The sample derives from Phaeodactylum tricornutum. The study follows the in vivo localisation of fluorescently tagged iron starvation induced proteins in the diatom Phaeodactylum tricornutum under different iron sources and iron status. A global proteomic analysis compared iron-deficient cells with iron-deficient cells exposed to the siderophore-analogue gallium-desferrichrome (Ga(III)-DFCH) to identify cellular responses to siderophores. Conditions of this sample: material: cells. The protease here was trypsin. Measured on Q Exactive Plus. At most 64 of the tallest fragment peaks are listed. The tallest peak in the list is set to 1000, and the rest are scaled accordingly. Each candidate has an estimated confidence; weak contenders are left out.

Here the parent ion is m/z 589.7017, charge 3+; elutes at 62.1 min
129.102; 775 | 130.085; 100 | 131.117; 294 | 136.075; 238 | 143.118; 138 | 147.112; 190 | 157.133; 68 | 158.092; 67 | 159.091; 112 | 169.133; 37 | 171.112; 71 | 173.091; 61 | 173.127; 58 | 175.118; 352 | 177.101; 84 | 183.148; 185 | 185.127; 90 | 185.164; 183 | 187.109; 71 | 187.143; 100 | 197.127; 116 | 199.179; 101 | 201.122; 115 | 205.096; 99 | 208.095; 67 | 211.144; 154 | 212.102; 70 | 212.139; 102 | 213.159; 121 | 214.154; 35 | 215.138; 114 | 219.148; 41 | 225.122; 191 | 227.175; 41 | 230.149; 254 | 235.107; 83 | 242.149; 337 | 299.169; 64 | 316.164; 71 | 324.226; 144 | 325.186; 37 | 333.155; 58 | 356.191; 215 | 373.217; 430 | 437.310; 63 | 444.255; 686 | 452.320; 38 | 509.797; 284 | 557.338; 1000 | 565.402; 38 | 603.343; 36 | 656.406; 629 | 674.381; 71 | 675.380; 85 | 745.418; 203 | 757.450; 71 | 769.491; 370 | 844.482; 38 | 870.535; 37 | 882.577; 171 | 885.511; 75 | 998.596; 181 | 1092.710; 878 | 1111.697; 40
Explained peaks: [(175.12, "y1 +R"), (373.22, "y3 +PT"), (444.26, "y4 +A"), (557.34, "y5 +L"), (656.41, "y6 +V"), (769.49, "y7 +L"), (882.58, "y8 +L"), (1092.71, "y10 +PI"), (242.15, "b2 +IQ"), (299.17, "b3 +G"), (675.38, "b6 +FTK"), (885.51, "b8 +PI"), (998.60, "b9 +L"), (158.09, "y1-NH3"), (356.19, "y3-NH3"), (225.12, "b2-NH3"), (214.15, "a2"), (157.13, "int LA-CO"), (177.10, "int GF-CO"), (183.15, "int PI-CO"), (185.13, "int LA"), (185.16, "int LV-CO"), (199.18, "int IL-CO"), (205.10, "int GF"), (211.14, "int PI"), (212.14, "int TK-H2O"), (213.16, "int LV"), (227.18, "int IL"), (230.15, "int TK"), (324.23, "int PIL"), (333.16, "int QGF"), (437.31, "int PILL"), (452.32, "int KPIL")]
Assignment: IQGFTKPILLVLAPTR
Probability correct: 99%
Molecular formula: C84H143N21O20; Theoretical neutral mass: 1766.0818 Da; Bonds covered: 10 of 15; Source protein: RNA helicase (PTTT1_LOCUS30319, A0A8J9S9X0); Position in protein: 207-222; Organism: Phaeodactylum tricornutum; Measured neutral mass: 1766.083 Da; Order taken from the database: I1-Q2, F4-K6, P7-I8, P14-T15